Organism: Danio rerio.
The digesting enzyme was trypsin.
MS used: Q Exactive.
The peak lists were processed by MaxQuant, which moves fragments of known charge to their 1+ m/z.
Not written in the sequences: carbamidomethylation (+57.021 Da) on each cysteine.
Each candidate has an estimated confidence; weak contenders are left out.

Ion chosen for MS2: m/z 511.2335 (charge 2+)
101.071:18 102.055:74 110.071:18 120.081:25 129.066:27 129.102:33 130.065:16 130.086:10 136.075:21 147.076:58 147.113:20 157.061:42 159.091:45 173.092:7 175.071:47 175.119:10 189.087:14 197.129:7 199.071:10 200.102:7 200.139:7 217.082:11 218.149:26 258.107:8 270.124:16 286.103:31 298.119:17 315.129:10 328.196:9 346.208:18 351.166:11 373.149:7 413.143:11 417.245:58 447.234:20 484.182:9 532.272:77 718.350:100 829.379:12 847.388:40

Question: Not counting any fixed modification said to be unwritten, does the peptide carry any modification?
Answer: None.

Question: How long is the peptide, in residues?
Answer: It has 9 residues.

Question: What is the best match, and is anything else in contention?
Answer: SSEWDAQAK, almost certain, 99%

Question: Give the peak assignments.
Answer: 101.071 immonium Q, 102.055 immonium E, 129.102 y1-H2O, 130.086 y1-NH3, 147.076 a2, 147.113 y1, 157.061 b2-H2O, 159.091 immonium W, 175.071 b2, 189.087 internal-SE-CO, 199.071 internal-SE-H2O, 200.102 internal-AQ, 200.139 y2-H2O, 217.082 internal-SE, 218.149 y2, 286.103 b3-H2O, 315.129 internal-DAQ, 328.196 y3-H2O, 346.208 y3, 351.166 y6-NH3^2, 373.149 internal-WDA, 417.245 y4, 532.272 y5, 718.350 y6, 829.379 y7-H2O, 847.388 y7

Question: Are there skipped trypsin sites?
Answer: There are none.

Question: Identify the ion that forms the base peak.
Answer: The signal at m/z 718.350 is annotated y6: the last 6 residues (WDAQAK), charge 1+.

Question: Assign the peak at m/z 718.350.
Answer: The ion at m/z 718.350 is y6, corresponding to the last 6 residues (WDAQAK), charge 1+.